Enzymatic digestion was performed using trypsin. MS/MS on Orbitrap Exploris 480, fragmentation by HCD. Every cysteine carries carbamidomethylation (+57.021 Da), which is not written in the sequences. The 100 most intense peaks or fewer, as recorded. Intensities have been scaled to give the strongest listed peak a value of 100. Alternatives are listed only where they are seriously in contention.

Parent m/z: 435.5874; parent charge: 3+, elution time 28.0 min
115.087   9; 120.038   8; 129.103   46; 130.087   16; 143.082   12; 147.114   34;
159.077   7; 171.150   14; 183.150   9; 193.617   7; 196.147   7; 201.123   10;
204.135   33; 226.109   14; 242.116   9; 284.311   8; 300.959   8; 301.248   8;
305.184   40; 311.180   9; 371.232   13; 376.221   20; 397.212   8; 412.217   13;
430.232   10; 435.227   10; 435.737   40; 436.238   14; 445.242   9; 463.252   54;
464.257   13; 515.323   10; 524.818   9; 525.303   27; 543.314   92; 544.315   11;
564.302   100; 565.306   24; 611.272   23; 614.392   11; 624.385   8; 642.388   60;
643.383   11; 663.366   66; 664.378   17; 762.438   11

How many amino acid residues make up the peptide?
Residue count: 13.

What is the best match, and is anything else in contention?
#1 KEATIVVTSATGK (near certain, 99%)

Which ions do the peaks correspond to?
y_6	564.302
b_5	543.314
y_7	663.366
b_6	642.388
y_5	463.252
y_1-H2O	129.103
y_3	305.184
y_1	147.114
y_2	204.135
b_5-H2O	525.303
y_6 isotope	565.306
y_4	376.221
y_1-NH3	130.087
y_5 isotope	464.257
b_7 2+	371.232
b_4-H2O	412.217
b_5 isotope	544.315
y_8	762.438
a_6	614.392
internal VT	201.123
b_4	430.232
a_5	515.323
y_5-H2O	445.242
internal SA	159.077

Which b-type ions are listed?
b4, b5, b6 and b7.

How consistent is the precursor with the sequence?
The computed m/z is 435.5855; the error is therefore +4.3 ppm.

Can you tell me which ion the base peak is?
m/z 564.302 is due to y_6, that is, the last 6 residues (TSATGK), charge 1+.